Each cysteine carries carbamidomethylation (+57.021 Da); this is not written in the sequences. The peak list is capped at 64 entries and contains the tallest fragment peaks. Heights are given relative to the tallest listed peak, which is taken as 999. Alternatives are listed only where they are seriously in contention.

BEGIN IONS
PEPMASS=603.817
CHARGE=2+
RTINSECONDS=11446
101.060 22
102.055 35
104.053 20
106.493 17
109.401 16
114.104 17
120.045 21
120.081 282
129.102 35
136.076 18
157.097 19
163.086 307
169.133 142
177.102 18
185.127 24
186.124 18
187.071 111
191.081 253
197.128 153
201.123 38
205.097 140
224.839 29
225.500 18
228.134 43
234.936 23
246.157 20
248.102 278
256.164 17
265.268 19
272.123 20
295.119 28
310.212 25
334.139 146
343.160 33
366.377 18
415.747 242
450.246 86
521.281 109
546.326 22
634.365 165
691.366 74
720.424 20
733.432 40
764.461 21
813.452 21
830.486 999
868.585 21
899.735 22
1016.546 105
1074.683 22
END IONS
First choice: (carb)-FGEPVLAGFAR (99%)
Mods: carbamylation on the N-terminus
Molecular formula: C56H83N15O15
Theoretical neutral mass: 1205.6193 Da
Cleavages seen: 8 of 10
Residues whose order the peaks leave open: G8-F9, A10-R11
Marked peaks: 102.055 E immonium, 120.081 F immonium, 163.086 a1, 169.133 internal PV-CO, 177.102 internal GF-CO, 185.127 internal LA, 187.071 internal GE, 191.081 b1, 197.128 internal PV, 205.097 internal GF, 246.157 y2, 248.102 b2, 310.212 internal PVL, 415.747 y8²⁺, 450.246 y4, 521.281 y5, 634.365 y6, 733.432 y7, 813.452 y8-NH3, 830.486 y8, 1016.546 y10

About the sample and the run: The analysed material came from Homo sapiens. Conditions of this sample: material: cells; strain: 143B.TK- and its rho0 derivative (mixed); method: SILAC labelling, Q Exactive; silac mix: rho0 cells versus parental 143B.TK- cells. Digested with trypsin. Fragmentation type: HCD.